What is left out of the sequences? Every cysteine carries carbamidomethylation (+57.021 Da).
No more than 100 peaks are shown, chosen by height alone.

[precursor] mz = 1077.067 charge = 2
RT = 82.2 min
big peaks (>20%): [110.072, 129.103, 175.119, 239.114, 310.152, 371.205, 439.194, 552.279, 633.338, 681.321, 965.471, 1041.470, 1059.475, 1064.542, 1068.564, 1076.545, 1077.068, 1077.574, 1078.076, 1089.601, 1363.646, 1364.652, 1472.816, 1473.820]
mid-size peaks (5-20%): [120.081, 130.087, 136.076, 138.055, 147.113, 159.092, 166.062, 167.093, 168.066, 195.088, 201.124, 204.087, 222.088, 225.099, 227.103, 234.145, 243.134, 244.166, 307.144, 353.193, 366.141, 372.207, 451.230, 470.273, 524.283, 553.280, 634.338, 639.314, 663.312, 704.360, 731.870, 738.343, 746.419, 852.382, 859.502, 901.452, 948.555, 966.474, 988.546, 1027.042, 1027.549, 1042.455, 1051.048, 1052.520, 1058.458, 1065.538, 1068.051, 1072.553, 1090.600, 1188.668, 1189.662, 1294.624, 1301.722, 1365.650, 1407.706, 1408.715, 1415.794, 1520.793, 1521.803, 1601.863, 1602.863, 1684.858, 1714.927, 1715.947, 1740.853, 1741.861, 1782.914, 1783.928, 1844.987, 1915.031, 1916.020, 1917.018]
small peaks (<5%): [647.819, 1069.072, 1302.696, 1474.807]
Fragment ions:
- parent++ iso1, 1077.574
- b2, 239.114
- parent++, 1077.068
- y3, 371.205
- b4, 439.194
- imm H, 110.072
- b3, 310.152
- b6, 681.321
- parent++ iso2, 1078.076
- y5, 633.338
- b9, 965.471
- b5, 552.279
- y13, 1472.816
- y1-H2O, 129.103
- b10, 1064.542
- y9, 1089.601
- y13 iso1, 1473.820
- parent-NH3++, 1068.564
- imm Y, 136.076
- y4, 470.273
- y10, 1188.668
- y14, 1601.863
- y1, 147.113
- y17, 1915.031
- y14 iso1, 1602.863
- b8, 852.382
- y17 iso1, 1916.020
- y9 iso1, 1090.600
- parent-H2O++, 1068.051
- y15, 1714.927
- y2, 234.145
- y3-H2O, 353.193
- y10 iso1, 1189.662
- b9 iso1, 966.474
- b13, 1407.706
- b12, 1294.624
- y6, 746.419
- int HAEL, 451.230
- b14, 1520.793
- b16 iso1, 1783.928
- y5 iso1, 634.338
- y7, 859.502
- b10 iso1, 1065.538
- y3 iso1, 372.207
- a5, 524.283
- b5 iso1, 553.280
- int VT, 201.124
- b7, 738.343
- int HS, 225.099
- y17 iso2, 1917.018
- y1-NH3, 130.087
- b13++, 704.360
- b16, 1782.914
- y8, 988.546
- b6-H2O, 663.312
- int EL, 243.134
- b12-NH3++, 639.314
- b14 iso1, 1521.803
- b13 iso1, 1408.715
- y12, 1415.794
- parent-NH3++ iso1, 1069.072
- b12++, 647.819
Candidate sequences:
1) THAELEGNLVTELIYVHSK (near certain, 99%)
Modified residues: none; Formula: C96H153N25O31; Theoretical neutral mass: 2152.1164 Da; Backbone bonds with an ion: 17 of 18; Source protein: Phospholipase D1 (PLD1, Q13393); Protein's organism: Homo sapiens; Observed mass: 2152.119 Da

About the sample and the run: Source species: Homo sapiens. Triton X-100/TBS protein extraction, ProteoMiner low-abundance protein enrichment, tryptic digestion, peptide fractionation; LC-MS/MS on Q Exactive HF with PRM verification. Sample details: material: bladder tissue; method: LC-MS/MS, Q Exactive HF. The proteins had been digested by trypsin. The fragments were produced by HCD.